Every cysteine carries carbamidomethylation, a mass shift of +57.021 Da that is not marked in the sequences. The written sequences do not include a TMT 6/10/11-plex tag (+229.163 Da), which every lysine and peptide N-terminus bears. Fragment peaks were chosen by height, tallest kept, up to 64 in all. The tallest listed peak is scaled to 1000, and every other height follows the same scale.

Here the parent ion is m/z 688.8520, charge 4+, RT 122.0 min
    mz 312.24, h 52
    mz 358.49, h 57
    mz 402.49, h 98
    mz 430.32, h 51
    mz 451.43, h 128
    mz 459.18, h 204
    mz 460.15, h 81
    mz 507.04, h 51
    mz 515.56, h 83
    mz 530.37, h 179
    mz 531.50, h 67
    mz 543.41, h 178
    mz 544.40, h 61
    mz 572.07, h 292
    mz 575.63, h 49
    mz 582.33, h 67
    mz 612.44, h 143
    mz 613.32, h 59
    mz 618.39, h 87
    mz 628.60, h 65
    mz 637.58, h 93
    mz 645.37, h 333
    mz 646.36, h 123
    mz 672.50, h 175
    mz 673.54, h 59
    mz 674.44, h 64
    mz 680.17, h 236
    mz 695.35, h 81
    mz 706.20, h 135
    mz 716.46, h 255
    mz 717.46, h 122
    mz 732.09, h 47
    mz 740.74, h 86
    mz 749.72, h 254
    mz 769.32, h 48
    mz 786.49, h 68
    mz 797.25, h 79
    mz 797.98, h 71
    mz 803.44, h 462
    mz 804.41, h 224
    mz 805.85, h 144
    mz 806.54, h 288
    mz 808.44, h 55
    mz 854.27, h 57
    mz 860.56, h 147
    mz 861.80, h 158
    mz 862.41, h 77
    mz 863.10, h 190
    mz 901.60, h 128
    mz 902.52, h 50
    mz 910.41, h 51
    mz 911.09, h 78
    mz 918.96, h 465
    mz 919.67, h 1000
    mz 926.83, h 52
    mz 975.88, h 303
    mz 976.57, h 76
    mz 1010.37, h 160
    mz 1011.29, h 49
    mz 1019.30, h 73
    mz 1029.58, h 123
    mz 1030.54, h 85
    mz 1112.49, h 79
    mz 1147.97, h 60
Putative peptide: SLLENDQLLSHGGQDLSADAFHR
How sure: near certain
Also possible: nothing close
Precursor error: +0.4 ppm
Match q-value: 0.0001
Precursor neutral mass: 2751.379 Da
Residues the ladder does not order: S1-L2, G12-Q14, A20-F21, H22-R23
Peak labels: y2 at 312.24; y7²⁺ or a2 at 402.49; b2 at 430.32; b6²⁺ at 451.43; y3 or y8²⁺ at 459.18; y4 at 530.37; y4 M+1 at 531.50; b3 at 543.41; b3 M+1 at 544.40; y17³⁺ at 618.39; y12²⁺ at 637.58; y5 at 645.37; y5 M+1 at 646.36; b4 at 672.50; b4 M+1 at 673.54; y13²⁺ at 706.20; y6 at 716.46; y6 M+1 at 717.46; y14²⁺ at 749.72; b5 at 786.49; y7 at 803.44; y7 M+1 at 804.41; y15²⁺ at 805.85; b14²⁺ at 861.80; y16²⁺ at 862.41; b6 at 901.60; b6 M+1 at 902.52; b15²⁺ at 918.96; b16²⁺ at 975.88; b17²⁺ at 1019.30; b7 at 1029.58; b7 M+1 at 1030.54

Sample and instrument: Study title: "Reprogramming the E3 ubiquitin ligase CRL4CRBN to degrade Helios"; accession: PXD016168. The sample is from Homo sapiens. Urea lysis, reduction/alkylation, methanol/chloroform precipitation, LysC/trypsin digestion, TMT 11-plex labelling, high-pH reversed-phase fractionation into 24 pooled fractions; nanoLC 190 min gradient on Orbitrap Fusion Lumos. Conditions of this sample: run type: fraction series; strain: Jurkat; material: cells; health: T-cell acute lymphoblastic leukemia cell line; time: 4 hours; tmt channels: vehicle (DMSO) x3, ALV1 1 µM, ALV2 1 µM; fraction: 14. Protease used: trypsin. The fragmentation method was CID, and the measurements were made on Orbitrap Fusion Lumos. MS2 resolution: low (0.5 m/z tolerance).